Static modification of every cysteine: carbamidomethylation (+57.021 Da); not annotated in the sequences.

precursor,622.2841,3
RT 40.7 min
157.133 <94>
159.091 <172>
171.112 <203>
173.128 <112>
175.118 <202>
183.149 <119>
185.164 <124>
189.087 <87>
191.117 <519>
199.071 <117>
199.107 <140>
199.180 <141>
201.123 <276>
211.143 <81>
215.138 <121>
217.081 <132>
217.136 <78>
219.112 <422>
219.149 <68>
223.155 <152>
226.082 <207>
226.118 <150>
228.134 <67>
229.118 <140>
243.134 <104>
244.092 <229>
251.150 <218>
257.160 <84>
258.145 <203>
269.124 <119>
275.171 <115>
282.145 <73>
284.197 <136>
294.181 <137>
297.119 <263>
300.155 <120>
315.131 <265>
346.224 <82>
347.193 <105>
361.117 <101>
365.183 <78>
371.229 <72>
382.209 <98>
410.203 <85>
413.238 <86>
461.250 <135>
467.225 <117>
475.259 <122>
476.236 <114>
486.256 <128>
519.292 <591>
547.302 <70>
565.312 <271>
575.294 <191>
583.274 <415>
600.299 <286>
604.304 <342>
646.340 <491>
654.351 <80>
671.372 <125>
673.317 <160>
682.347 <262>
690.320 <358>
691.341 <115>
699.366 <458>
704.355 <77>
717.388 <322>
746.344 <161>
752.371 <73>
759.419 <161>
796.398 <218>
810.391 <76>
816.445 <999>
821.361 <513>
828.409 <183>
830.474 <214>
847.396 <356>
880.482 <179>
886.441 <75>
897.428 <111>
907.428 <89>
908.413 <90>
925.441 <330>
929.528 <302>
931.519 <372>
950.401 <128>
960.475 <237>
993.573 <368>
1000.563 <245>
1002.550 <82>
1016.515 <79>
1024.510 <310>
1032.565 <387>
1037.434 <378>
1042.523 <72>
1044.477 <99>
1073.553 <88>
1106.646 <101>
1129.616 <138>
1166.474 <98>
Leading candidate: KLEDNVESEMDNWQK (99%)
Calculated mass: 1863.8309 Da
Mass error: -0.2 ppm
Share of listed intensity explained: 23%
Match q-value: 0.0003
Identified fragments: 159.091: imm W, 257.160: y2-18, 258.145: y2-17, 275.171: y2, 361.117: internal MDN, 371.229: b3, 461.250: y3, 486.256: b4, 575.294: y4, 583.274: b5-17, 600.299: b5, 671.372: a6, 690.320: y5, 699.366: b6, 810.391: b7-18, 821.361: y6, 828.409: b7, 897.428: b8-18, 950.401: y7, 1037.434: y8, 1044.477: b9, 1166.474: y9

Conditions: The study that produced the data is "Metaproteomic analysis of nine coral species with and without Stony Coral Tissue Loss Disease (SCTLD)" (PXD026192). Conditions of this sample: organism: Dichocoenia stokesii; material: coral nubbin (tissue with skeleton). Peptides were generated by digestion with trypsin. The experiment used Orbitrap Fusion Lumos as its mass spectrometer.